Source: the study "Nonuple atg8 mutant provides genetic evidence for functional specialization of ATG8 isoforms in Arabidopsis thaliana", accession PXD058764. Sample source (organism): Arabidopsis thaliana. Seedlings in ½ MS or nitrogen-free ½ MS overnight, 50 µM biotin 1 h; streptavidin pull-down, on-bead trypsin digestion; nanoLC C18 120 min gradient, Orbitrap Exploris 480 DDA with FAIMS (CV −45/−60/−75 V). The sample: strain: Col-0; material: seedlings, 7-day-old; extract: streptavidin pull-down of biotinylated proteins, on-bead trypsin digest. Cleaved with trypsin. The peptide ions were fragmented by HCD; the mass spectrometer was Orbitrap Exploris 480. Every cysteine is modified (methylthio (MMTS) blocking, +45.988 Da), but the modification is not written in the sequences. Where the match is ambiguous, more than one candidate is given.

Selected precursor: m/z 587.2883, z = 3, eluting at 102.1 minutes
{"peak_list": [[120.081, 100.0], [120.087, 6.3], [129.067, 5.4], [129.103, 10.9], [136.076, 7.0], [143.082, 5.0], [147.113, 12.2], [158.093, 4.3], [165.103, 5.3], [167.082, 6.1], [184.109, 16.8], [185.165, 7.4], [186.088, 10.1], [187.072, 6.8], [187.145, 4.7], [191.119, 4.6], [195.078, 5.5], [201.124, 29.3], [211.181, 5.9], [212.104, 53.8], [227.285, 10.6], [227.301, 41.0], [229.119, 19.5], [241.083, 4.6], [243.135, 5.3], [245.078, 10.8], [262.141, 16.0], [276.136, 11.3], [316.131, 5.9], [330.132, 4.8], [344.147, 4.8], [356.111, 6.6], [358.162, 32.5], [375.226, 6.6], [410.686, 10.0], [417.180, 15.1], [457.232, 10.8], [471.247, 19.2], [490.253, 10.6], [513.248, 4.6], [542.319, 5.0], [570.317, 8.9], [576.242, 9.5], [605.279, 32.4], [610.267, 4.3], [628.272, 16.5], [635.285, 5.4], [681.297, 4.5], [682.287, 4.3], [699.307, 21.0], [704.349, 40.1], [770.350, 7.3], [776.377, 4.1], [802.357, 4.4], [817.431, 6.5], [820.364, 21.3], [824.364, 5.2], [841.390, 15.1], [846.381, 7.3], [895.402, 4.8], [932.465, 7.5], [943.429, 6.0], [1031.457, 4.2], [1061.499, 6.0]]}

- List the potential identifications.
  IDELVEEDLVDDLDK (99%)

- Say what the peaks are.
  129.103 y1-H2O
147.113 y1
201.124 a2
229.119 b2
262.141 y2
330.132 int VDD
344.147 int DDL
358.162 b3
375.226 y3
457.232 int DELV
471.247 b4
490.253 y4
542.319 a5
570.317 b5
605.279 y5
704.349 y6
817.431 y7
932.465 y8
943.429 b8
1061.499 y9

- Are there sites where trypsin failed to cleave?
  Missed sites: 0.

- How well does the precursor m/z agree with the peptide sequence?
  Theoretical m/z 587.2876; mass error +1.1 ppm.

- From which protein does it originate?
  Patellin-3 (PATL3, Q56Z59), residues 197 to 211; it is shared, with other genes numbering 2.